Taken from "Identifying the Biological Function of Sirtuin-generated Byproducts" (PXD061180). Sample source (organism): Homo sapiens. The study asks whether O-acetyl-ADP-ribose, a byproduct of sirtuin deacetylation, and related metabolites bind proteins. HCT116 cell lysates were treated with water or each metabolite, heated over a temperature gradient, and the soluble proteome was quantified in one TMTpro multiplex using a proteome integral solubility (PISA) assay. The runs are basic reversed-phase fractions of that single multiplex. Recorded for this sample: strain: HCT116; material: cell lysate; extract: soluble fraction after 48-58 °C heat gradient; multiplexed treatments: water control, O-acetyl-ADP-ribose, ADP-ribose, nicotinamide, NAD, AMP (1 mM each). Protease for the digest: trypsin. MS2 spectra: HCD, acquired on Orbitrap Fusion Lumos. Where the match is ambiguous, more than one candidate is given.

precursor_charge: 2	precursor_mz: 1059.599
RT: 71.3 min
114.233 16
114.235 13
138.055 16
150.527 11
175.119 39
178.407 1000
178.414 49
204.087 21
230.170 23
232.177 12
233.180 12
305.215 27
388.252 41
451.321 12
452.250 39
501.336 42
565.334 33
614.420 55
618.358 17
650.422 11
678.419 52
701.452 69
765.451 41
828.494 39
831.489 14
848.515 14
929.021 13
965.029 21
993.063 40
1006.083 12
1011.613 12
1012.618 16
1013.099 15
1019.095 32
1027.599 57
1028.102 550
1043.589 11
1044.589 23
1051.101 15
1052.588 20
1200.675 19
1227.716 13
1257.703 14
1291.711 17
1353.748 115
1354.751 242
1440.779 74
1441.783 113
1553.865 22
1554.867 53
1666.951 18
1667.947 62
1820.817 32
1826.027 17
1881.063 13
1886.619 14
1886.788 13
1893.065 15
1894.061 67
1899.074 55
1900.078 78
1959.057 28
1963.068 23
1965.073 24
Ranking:
- (+304.21)-M(+15.99)LLSPGGVSQPLTASLAR [fairly confident]
Modifications: a TMTpro tag on the N-terminus and oxidation on M1
Molecular formula: C86[13C]7H161N23[15N]2O28S
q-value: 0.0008
Protein: Coiled-coil domain-containing protein 137 (CCDC137, Q6PK04)
Position in protein: 230-247
Measured neutral mass: 2117.183 Da
Labelled peaks:
114.233 16 [?]
114.235 13 [?]
138.055 16 [?]
150.527 11 [?]
175.119 39 [y1]
178.407 1000 [?]
178.414 49 [?]
204.087 21 [?]
230.170 23 [?]
232.177 12 [?]
233.180 12 [?]
305.215 27 [tag ion]
388.252 41 [?]
451.321 12 [?]
452.250 39 [b1]
501.336 42 [b2-CH4SO]
565.334 33 [b2]
614.420 55 [b3-CH4SO]
618.358 17 [y6]
650.422 11 [a3]
678.419 52 [b3]
701.452 69 [b4-CH4SO]
765.451 41 [b4]
828.494 39 [y8]
831.489 14 [?]
848.515 14 [?]
929.021 13 [?]
965.029 21 [?]
993.063 40 [?]
1006.083 12 [?]
1011.613 12 [b8-CH4SO]
1012.618 16 [?]
1013.099 15 [?]
1019.095 32 [?]
1027.599 57 [parent-CH4SO++]
1028.102 550 [?]
1043.589 11 [y10]
1044.589 23 [?]
1051.101 15 [?]
1052.588 20 [?]
1200.675 19 [?]
1227.716 13 [?]
1257.703 14 [?]
1291.711 17 [?]
1353.748 115 [y14]
1354.751 242 [?]
1440.779 74 [y15]
1441.783 113 [y15 iso1]
1553.865 22 [y16]
1554.867 53 [?]
1666.951 18 [y17]
1667.947 62 [?]
1820.817 32 [?]
1826.027 17 [?]
1881.063 13 [?]
1886.619 14 [?]
1886.788 13 [?]
1893.065 15 [?]
1894.061 67 [?]
1899.074 55 [?]
1900.078 78 [?]
1959.057 28 [?]
1963.068 23 [?]
1965.073 24 [?]